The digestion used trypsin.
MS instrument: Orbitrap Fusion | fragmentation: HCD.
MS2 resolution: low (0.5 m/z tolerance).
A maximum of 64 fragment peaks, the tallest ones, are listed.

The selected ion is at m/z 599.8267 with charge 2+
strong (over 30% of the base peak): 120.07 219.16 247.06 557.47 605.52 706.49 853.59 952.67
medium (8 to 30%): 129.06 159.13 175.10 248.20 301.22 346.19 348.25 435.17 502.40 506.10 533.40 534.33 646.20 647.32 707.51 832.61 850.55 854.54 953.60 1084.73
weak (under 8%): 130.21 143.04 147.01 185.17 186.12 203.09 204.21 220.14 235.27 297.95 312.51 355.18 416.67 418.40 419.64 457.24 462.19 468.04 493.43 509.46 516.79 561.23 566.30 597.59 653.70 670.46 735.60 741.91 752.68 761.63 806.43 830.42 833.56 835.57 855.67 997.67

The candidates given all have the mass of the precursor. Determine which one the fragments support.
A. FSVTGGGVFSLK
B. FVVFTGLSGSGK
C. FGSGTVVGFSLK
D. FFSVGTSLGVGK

Choice B, FVVFTGLSGSGK. A count of matched b and y ions gives 4 for A, 11 for B, 2 for C and 2 for D.

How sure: 99%
Fragment assignments: 147.01 (y1); 348.25 (y4); 435.17 (y5); 605.52 (y7); 706.49 (y8); 853.59 (y9); 952.67 (y10); 247.06 (b2); 346.19 (b3); 493.43 (b4); 129.06 (y1-H2O); 186.12 (y2-H2O); 835.57 (y9-H2O); 219.16 (a2); 566.30 (a5); 707.51 (y8 iso1); 854.54 (y9 iso1); 953.60 (y10 iso1)